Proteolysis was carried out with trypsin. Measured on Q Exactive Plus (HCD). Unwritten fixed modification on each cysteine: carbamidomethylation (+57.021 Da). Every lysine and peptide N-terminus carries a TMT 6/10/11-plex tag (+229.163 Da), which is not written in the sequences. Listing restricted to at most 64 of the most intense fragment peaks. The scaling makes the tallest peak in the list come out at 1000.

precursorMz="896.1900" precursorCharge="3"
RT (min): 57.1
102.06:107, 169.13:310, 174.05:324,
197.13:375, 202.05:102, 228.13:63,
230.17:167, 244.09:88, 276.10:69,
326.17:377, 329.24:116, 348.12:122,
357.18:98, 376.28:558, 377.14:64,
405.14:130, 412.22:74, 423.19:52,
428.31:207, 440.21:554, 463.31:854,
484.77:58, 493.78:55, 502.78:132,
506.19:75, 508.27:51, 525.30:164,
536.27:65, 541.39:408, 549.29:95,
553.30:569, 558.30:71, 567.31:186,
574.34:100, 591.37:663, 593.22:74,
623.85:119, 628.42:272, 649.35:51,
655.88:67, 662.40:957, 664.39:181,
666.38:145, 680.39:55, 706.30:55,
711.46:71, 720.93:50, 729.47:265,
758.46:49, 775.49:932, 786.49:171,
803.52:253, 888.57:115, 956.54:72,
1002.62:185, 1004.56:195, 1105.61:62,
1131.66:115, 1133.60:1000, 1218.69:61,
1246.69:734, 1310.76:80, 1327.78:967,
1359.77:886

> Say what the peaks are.
376.28: y1 +K; 463.31: y2 +S; 591.37: y3 +Q; 662.40: y4 +A; 775.49: y5 +L; 888.57: y6 +I; 1002.62: y7 +N; 1131.66: y8 +E; 1327.78: y10 +PV; 664.39: y10^2; 720.93: y11^2 +I; 329.24: b1 +V; 428.31: b2 +V; 541.39: b3 +L; 628.42: b4 +S; 729.47: b5 +T; 786.49: b6 +G; 1004.56: b7 +W[Dioxidation]; 1133.60: b8 +E; 1246.69: b9 +I; 1359.77: b10 +I; 574.34: y3-NH3; 758.46: y5-NH3; 1310.76: y10-NH3; 655.88: y10-NH3^2; 711.46: b5-H2O; 1105.61: a8; 1218.69: a9; 169.13: int PV-CO; 197.13: int PV; 228.13: int NI; 244.09: int EN; 276.10: int GW[Dioxidation]; 326.17: int PVE; 348.12: int W[Dioxidation]E; 357.18: int ENI; 377.14: int TGW[Dioxidation]; 405.14: int GW[Dioxidation]E; 440.21: int PVEN; 506.19: int TGW[Dioxidation]E; 553.30: int PVENI; 666.38: int PVENIL; 102.06: imm. E; 230.17: cleaved tag

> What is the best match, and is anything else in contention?
VVLSTGW[Dioxidation]EIIPVENILAQSK (0.90)